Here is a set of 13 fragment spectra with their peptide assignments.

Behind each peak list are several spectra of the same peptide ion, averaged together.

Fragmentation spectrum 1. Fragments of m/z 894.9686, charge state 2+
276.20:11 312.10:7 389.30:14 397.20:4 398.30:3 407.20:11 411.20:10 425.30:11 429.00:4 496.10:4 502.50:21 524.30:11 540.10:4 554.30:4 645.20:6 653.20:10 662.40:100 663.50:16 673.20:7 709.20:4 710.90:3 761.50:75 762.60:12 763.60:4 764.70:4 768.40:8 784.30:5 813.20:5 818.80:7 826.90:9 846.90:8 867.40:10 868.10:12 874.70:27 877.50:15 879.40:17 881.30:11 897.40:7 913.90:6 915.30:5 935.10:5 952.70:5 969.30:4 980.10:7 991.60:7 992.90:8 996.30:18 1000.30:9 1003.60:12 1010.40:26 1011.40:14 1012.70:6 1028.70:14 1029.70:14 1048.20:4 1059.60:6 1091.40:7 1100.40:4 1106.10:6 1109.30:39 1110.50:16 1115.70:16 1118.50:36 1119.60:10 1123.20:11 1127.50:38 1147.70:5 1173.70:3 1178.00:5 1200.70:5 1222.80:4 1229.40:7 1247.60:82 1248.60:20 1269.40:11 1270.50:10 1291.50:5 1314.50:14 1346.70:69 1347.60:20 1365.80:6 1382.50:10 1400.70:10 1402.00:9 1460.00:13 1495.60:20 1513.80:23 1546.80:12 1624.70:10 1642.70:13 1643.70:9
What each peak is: 276.20 (y2 +EK) | 389.30 (y3 +L) | 662.40 (y5 +C(cam)L) | 761.50 (y6 +V) | 874.70 (y7 +I) | 1003.60 (y8 +E) | 1118.50 (y9 +D) | 1247.60 (y10 +E) | 1346.70 (y11 +V) | 1460.00 (y12 +I) | 1546.80 (y13 +S) | 915.30 (b8) | 1028.70 (b9 +I) | 1127.50 (b10 +V) | 1400.70 (b12 +C(cam)L) | 1513.80 (b13 +L) | 1642.70 (b14 +E) | 312.10 (b3-H2O) | 425.30 (b4-H2O) | 524.30 (b5-H2O) | 653.20 (b6-H2O) | 768.40 (b7-H2O) | 897.40 (b8-H2O) | 1010.40 (b9-H2O) | 502.50 (y4 or y8++) | 663.50 (y5 13C) | 762.60 (y6 13C) | 1011.40 (b9-H2O 13C) | 1119.60 (y9 13C) | 1248.60 (y10 13C) | 1347.60 (y11 13C) | 1643.70 (b14 13C)
Best candidate: EISIVEDEIVC(cam)LLEK
Conf.: firm, 99%
Matched intensity: 60% | Source protein: Actin cytoskeleton-regulatory complex protein sla1 (sla1, O13736) | Protein's organism: Schizosaccharomyces pombe

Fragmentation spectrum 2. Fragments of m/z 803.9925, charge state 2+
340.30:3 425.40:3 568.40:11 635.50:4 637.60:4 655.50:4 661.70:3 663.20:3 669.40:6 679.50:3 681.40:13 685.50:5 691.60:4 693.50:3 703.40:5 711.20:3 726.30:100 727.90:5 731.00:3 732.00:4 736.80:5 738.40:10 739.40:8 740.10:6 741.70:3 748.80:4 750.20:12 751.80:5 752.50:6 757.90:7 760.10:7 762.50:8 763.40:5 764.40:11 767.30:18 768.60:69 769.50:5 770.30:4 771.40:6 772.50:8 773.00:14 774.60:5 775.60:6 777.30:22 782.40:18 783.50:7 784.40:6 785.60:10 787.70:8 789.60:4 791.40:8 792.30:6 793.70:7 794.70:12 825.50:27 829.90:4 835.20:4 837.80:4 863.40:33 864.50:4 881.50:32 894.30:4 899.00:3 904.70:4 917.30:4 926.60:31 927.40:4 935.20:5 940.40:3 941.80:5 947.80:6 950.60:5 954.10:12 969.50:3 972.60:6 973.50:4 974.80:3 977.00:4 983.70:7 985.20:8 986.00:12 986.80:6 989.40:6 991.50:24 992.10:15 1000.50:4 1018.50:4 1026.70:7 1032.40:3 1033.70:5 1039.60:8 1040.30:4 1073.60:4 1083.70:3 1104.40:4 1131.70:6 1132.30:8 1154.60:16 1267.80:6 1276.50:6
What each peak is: 726.30 (y7) | 825.50 (y8 +V) | 926.60 (y9 +T) | 1039.60 (y10 +I) | 1154.60 (y11 +D) | 1267.80 (y12 +I) | 340.30 (b3 +IIL) | 568.40 (b5 +ID) | 681.40 (b6 +I) | 782.40 (b7 +T) | 881.50 (b8 +V) | 738.40 (y14-H2O++) | 764.40 (b7-H2O) | 863.40 (b8-H2O) | 1073.60 (b10-H2O) | 425.40 (a4) | 794.70 (prec-H2O++) | 783.50 (b7 13C) | 864.50 (b8-H2O 13C) | 927.40 (y9 13C)
Best candidate: IILIDITVPINASPK
Conf.: firm, 99%
Matched intensity: 39% | Source protein: Mediator of RNA polymerase II transcription subunit 1 (med1, Q09696) | Protein's organism: Schizosaccharomyces pombe

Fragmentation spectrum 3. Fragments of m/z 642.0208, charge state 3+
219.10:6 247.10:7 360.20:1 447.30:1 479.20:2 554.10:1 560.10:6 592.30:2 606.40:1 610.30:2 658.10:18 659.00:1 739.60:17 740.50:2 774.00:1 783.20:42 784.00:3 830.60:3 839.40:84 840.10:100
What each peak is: 658.10 (y11++) | 739.60 (y12++ +Y) | 783.20 (y13++ +S) | 839.40 (y14++ +I) | 560.10 (y14+++) | 247.10 (b2 +FV) | 360.20 (b3 +I) | 610.30 (b5 +SY) | 830.60 (y14-H2O++) | 592.30 (b5-H2O) | 219.10 (a2)
Best candidate: FVISYPLTFHIFNGIR
Conf.: good, 90%
Matched intensity: 63% | Source protein: Succinate dehydrogenase cytochrome B subunit, mitochondrial (sdh3, O74882) | Protein's organism: Schizosaccharomyces pombe

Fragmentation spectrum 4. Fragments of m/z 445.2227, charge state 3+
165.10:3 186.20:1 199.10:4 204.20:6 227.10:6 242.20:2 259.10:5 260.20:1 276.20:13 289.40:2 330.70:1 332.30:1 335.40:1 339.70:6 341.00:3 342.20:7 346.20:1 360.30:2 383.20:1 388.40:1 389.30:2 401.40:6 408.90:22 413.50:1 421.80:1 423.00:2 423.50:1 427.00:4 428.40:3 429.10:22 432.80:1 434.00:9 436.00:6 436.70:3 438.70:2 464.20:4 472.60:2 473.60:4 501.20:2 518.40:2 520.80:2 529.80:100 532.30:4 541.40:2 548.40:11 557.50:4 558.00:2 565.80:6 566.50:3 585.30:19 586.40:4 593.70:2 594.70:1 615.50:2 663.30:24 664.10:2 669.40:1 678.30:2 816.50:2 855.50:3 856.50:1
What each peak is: 204.20 (y2 +GK) | 532.30 (y5 +AQE) | 408.90 (y7++ +FH) | 473.60 (y8++ +E) | 529.80 (y9++ +L) | 276.20 (b2 +FQ) | 565.80 (b9++) | 259.10 (b2-NH3) | 855.50 (b7-H2O) | 429.10 (b7-NH3++) | 856.50 (b7-H2O 13C)
Best candidate: FQLEFHAQEGK
Conf.: firm, 99%
Matched intensity: 51% | Source protein: Protein csx2 (csx2, Q9UUE2) | Protein's organism: Schizosaccharomyces pombe

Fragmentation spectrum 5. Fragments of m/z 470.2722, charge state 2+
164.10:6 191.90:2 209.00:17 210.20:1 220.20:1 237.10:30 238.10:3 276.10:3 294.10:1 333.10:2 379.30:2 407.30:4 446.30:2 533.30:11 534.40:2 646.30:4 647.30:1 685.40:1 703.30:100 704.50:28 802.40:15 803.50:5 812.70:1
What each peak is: 333.10 (y3 +TGR) | 446.30 (y4 +I) | 533.30 (y5 +S) | 646.30 (y6 +L) | 703.30 (y7 +G) | 802.40 (y8 +V) | 237.10 (b2 +HV) | 294.10 (b3 +G) | 407.30 (b4 +L) | 276.10 (b3-H2O) | 209.00 (a2) | 534.40 (y5 13C) | 647.30 (y6 13C) | 803.50 (y8 13C)
Best candidate: HVGLSITGR
Conf.: firm, 99%
Matched intensity: 82% | Source protein: Isocitrate dehydrogenase [NAD] subunit 1, mitochondrial (idh1, O13696) | Protein's organism: Schizosaccharomyces pombe

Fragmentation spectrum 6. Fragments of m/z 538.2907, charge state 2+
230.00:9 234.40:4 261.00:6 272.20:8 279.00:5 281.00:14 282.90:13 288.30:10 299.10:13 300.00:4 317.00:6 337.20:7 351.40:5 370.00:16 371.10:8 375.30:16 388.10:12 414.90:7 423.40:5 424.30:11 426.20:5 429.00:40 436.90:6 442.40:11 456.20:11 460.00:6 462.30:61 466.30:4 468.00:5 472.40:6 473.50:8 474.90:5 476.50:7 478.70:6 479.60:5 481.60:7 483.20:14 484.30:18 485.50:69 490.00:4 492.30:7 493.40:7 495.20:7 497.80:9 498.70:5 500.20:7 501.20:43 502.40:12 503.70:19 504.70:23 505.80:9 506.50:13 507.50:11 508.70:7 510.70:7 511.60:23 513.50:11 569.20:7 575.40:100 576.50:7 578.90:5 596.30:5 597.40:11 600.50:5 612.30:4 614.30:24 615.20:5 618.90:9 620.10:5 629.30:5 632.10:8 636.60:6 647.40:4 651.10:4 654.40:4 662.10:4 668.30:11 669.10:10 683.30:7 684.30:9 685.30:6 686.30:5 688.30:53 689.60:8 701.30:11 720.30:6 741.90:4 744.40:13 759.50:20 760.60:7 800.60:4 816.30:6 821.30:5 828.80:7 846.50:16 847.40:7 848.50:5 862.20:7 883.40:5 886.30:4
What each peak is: 375.30 (y3 +TVR) | 462.30 (y4 +S) | 575.40 (y5 +I) | 288.30 (y5++) | 688.30 (y6 +I) | 759.50 (y7 +A) | 846.50 (y8 +S) | 230.00 (b2 +DN) | 388.10 (b4 +SA) | 501.20 (b5 +I) | 614.30 (b6 +I) | 701.30 (b7 +S) | 299.10 (b3-H2O) | 483.20 (b5-H2O) | 596.30 (b6-H2O) | 683.30 (b7-H2O) | 684.30 (b7-NH3) | 883.40 (b9-H2O) | 502.40 (b5 13C) | 576.50 (y5 13C) | 615.20 (b6 13C) | 760.60 (y7 13C) | 847.40 (y8 13C)
Best candidate: DNSAIISTVR
Conf.: firm, 99%
Matched intensity: 40% | Source protein: Putative phospholipase A2 (plg7, Q9URV1) | Protein's organism: Schizosaccharomyces pombe

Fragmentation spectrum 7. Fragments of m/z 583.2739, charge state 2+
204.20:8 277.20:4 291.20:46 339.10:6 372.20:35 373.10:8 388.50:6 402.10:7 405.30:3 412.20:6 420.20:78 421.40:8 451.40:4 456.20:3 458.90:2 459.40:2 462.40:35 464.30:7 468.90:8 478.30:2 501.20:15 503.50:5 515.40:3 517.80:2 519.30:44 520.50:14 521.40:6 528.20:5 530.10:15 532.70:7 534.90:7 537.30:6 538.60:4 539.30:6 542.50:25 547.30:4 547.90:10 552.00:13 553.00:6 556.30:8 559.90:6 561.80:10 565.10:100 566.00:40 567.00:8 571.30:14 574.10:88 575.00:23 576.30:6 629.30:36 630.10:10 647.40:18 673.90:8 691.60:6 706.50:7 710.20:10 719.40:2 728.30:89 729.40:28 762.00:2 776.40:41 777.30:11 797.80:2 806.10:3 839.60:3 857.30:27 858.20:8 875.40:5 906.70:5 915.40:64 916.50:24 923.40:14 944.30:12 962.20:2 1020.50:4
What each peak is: 204.20 (y2 +GK) | 291.20 (y3 +S) | 420.20 (y4 +E) | 519.30 (y5 +V) | 647.40 (y6 +Q) | 776.40 (y7 +E) | 923.40 (y8 +M(ox)) | 462.40 (y8++) | 875.40 (b7) | 372.20 (b3-H2O) | 501.20 (b4-H2O) | 629.30 (b5-H2O) | 728.30 (b6-H2O) | 857.30 (b7-H2O) | 574.10 (prec-H2O++) | 373.10 (b3-H2O 13C) | 421.40 (y4 13C) | 729.40 (b6-H2O 13C) | 777.30 (y7 13C) | 858.20 (b7-H2O 13C)
Best candidate: EIM(ox)EQVESGK
Conf.: firm, 99%
Matched intensity: 53% | Source protein: Multicopy suppressor of chk1 protein 1 (msc1, Q9UT79) | Protein's organism: Schizosaccharomyces pombe

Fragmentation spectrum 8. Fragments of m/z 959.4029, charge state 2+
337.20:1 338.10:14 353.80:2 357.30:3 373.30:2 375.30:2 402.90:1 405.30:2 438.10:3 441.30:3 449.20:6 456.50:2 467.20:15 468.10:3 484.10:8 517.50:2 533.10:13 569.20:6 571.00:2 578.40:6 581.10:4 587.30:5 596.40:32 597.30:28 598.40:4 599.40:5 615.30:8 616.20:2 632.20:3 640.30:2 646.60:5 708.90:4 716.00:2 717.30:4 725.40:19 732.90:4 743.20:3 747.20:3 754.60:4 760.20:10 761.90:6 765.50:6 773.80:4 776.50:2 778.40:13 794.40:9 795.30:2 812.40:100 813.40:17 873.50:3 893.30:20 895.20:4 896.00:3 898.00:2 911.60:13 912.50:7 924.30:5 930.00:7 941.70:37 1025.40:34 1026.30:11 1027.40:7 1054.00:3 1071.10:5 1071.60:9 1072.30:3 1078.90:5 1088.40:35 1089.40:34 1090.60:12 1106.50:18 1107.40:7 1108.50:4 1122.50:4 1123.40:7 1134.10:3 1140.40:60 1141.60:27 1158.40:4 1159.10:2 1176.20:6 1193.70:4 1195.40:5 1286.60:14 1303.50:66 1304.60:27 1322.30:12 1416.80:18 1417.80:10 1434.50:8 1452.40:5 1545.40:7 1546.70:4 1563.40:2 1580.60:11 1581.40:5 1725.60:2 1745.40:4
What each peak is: 338.10 (y2 +YR) | 467.20 (y3 +E) | 596.40 (y4 +E) | 725.40 (y5 +E) | 812.40 (y6 +S) | 911.60 (y7 +V) | 1025.40 (y8 +N) | 1140.40 (y9 +D) | 1303.50 (y10 +Y) | 1416.80 (y11 +L) | 708.90 (y11++) | 373.30 (b3 +ENE) | 615.30 (b5 +EL) | 778.40 (b6 +Y) | 893.30 (b7 +D) | 1106.50 (b9 +NV) | 1193.70 (b10 +S) | 1322.30 (b11 +E) | 1580.60 (b13 +EE) | 449.20 (y3-H2O) | 578.40 (y4-H2O) | 794.40 (y6-H2O) | 1122.50 (y9-H2O) | 1123.40 (y9-NH3) | 1286.60 (y10-NH3) | 484.10 (b4-H2O) | 760.20 (b6-H2O) | 1088.40 (b9-H2O) | 1434.50 (b12-NH3) | 1725.60 (b14-H2O) | 587.30 (a5) | 468.10 (y3 13C) | 616.20 (b5 13C) | 813.40 (y6 13C) | 912.50 (y7 13C) | 1026.30 (y8 13C) | 1107.40 (b9 13C) | 1141.60 (y9 13C) | 1417.80 (y11 13C) | 1581.40 (b13 13C)
Best candidate: ENEELYDNVSEEEYR
Conf.: firm, 99%
Matched intensity: 66% | Source protein: DNA polymerase alpha catalytic subunit (pol1, P28040) | Protein's organism: Schizosaccharomyces pombe

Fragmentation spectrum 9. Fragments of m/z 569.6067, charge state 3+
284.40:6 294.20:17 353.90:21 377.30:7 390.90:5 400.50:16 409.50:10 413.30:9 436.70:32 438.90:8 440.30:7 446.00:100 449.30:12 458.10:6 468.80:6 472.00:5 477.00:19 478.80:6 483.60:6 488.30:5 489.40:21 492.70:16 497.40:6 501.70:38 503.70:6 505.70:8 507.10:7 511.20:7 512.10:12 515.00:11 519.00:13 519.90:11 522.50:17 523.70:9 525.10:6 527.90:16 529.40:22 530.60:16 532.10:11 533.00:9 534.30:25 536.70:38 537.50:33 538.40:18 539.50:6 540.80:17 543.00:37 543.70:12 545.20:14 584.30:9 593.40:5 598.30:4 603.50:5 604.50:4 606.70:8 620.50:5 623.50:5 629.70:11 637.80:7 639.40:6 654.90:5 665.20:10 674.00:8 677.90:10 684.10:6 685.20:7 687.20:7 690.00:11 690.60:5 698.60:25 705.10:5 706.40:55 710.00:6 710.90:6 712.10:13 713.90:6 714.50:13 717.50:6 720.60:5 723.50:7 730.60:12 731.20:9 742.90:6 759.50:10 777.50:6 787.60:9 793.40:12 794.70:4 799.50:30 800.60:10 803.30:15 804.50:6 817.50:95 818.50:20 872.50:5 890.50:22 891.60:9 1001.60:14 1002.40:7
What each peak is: 294.20 (y2 +M(ox)K) | 706.40 (y6) | 353.90 (y6++) | 793.40 (y7 +S) | 890.50 (y8 +P) | 446.00 (y8++) | 489.40 (y9++ +S) | 817.50 (b8) | 409.50 (b8++) | 1001.60 (b10 +PS) | 501.70 (b10++) | 593.40 (b12++ +PS) | 540.80 (b11-H2O++) | 584.30 (b12-H2O++) | 818.50 (b8 13C) | 891.60 (y8 13C) | 1002.40 (b10 13C)
Best candidate: FIHSSSASPSPSIDM(ox)K
Conf.: firm, 99%
Matched intensity: 35% | Source protein: Protein kinase domain-containing protein ppk3 (ppk3, O13733) | Protein's organism: Schizosaccharomyces pombe

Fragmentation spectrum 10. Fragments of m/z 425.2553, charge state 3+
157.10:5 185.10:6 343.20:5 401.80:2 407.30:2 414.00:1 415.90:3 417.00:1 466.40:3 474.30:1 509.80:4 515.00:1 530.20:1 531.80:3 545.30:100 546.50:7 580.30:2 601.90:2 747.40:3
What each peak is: 343.20 (y3 +PVK) | 509.80 (y9++) | 545.30 (y10++ +A) | 601.90 (y11++ +L) | 185.10 (b2 +AL) | 466.40 (b9++) | 157.10 (a2)
Best candidate: ALAATFLKDPVK
Conf.: firm, 99%
Matched intensity: 82% | Source protein: ATP-dependent RNA helicase dbp3 (dbp3, Q10202) | Protein's organism: Schizosaccharomyces pombe

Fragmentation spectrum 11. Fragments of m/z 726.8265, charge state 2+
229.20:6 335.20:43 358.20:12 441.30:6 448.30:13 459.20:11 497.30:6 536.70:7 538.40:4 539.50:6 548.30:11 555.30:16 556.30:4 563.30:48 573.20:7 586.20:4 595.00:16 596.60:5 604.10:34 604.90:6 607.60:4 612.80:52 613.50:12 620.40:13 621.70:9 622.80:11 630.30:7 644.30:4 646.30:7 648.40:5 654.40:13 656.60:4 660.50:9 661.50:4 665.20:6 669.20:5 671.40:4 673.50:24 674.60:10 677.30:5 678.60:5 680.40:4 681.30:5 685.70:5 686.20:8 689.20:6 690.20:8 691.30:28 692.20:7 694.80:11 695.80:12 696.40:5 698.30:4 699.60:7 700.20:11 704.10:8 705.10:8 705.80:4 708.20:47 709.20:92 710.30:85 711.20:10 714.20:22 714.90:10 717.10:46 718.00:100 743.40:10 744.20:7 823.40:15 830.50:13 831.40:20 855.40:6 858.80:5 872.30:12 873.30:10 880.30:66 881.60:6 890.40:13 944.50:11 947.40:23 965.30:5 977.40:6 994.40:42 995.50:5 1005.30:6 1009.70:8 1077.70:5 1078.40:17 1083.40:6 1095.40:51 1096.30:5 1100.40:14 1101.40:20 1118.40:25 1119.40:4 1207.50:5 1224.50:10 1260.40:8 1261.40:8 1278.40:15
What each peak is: 335.20 (y2 +C(cam)R) | 448.30 (y3 +I) | 563.30 (y4 +D) | 823.40 (y6 +IM(ox)) | 880.30 (y7 +G) | 994.40 (y8 +N) | 1095.40 (y9 +T) | 548.30 (y9++) | 1224.50 (y10 +E) | 612.80 (y10++) | 229.20 (b2 +DI) | 358.20 (b3 +E) | 459.20 (b4 +T) | 573.20 (b5 +N) | 630.30 (b6 +G) | 743.40 (b7 +I) | 890.40 (b8 +M(ox)) | 1005.30 (b9 +D) | 1118.40 (b10 +I) | 1278.40 (b11 +C(cam)) | 1078.40 (y9-NH3) | 1207.50 (y10-NH3) | 555.30 (b5-H2O) | 872.30 (b8-H2O) | 1100.40 (b10-H2O) | 1101.40 (b10-NH3) | 1260.40 (b11-H2O) | 1261.40 (b11-NH3) | 718.00 (prec-H2O++) | 995.50 (y8 13C) | 1096.30 (y9 13C) | 1119.40 (b10 13C)
Best candidate: DIETNGIM(ox)DIC(cam)R
Conf.: firm, 99%
Matched intensity: 45% | Source protein: Pyridoxal reductase (plr1, O14295) | Protein's organism: Schizosaccharomyces pombe

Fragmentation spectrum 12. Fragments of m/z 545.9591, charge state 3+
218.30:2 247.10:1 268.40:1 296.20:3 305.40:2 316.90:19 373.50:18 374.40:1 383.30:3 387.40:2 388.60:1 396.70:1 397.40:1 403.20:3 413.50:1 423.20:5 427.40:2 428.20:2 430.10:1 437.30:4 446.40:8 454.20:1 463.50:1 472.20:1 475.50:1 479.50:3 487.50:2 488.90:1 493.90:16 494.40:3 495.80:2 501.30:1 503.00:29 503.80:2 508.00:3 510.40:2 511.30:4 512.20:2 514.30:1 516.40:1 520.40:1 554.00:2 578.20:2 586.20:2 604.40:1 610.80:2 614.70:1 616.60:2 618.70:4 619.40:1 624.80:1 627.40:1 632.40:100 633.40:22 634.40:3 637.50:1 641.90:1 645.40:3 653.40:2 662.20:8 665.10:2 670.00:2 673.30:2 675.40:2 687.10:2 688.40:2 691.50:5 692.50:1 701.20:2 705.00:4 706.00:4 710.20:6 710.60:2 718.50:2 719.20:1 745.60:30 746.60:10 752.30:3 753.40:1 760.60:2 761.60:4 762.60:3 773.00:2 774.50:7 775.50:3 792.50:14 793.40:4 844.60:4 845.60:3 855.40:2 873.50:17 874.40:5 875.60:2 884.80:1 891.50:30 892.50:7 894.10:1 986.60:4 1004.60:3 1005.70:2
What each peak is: 632.40 (y6) | 316.90 (y6++) | 373.50 (y7++ +L) | 844.60 (y8 +V) | 718.50 (y13++) | 645.40 (b6) | 792.50 (b7 +F) | 891.50 (b8 +V) | 446.40 (b8++) | 1004.60 (b9 +L) | 503.00 (b9++) | 296.20 (b3-H2O) | 383.30 (b4-H2O) | 873.50 (b8-H2O) | 986.60 (b9-H2O) | 493.90 (b9-H2O++) | 745.60 (y7 or b14++) | 633.40 (y6 13C) | 793.40 (b7 13C) | 845.60 (y8 13C) | 874.40 (b8-H2O 13C) | 892.50 (b8 13C) | 1005.70 (b9 13C)
Best candidate: EALSEDFVLPFGLAK
Conf.: firm, 99%
Matched intensity: 66% | Source protein: Pyruvate dehydrogenase E1 component subunit beta, mitochondrial (pdb1, Q09171) | Protein's organism: Schizosaccharomyces pombe

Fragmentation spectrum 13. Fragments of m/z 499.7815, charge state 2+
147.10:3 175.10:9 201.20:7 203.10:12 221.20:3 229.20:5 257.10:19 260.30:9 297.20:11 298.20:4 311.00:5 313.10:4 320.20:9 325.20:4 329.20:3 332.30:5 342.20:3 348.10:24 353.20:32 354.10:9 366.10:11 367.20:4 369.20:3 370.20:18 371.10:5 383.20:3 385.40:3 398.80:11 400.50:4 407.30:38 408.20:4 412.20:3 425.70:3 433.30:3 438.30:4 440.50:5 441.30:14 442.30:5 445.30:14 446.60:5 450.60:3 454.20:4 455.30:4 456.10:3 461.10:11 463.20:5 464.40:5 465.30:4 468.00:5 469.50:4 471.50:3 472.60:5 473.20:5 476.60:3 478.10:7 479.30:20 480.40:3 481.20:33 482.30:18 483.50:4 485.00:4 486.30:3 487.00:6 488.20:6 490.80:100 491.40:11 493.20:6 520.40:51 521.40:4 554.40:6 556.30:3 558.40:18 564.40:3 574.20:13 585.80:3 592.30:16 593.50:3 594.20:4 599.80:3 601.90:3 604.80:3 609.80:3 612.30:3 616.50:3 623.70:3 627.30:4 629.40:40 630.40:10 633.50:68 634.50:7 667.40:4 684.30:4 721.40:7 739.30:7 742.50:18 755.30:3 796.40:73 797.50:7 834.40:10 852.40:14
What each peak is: 147.10 (y1 +K) | 260.30 (y2 +L) | 407.30 (y3 +F) | 520.40 (y4 +L) | 633.50 (y5 +L) | 796.40 (y6 +Y) | 398.80 (y6++) | 203.10 (b2 +DS) | 366.10 (b3 +Y) | 479.30 (b4 +L) | 592.30 (b5 +L) | 739.30 (b6 +F) | 852.40 (b7 +L) | 348.10 (b3-H2O) | 721.40 (b6-H2O) | 834.40 (b7-H2O) | 175.10 (a2) | 490.80 (prec-H2O++) | 367.20 (b3 13C) | 408.20 (y3 13C) | 480.40 (b4 13C) | 521.40 (y4 13C) | 634.50 (y5 13C) | 797.50 (y6 13C)
Best candidate: DSYLLFLK
Conf.: firm, 99%
Matched intensity: 49% | Source protein: Chromatin structure-remodeling complex subunit rsc7 (rsc7, O94522) | Protein's organism: Schizosaccharomyces pombe

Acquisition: The origin of the sample is Schizosaccharomyces pombe. Tandem mass spectra were obtained by CID. The fragment scans are low resolution (about ±0.5 m/z).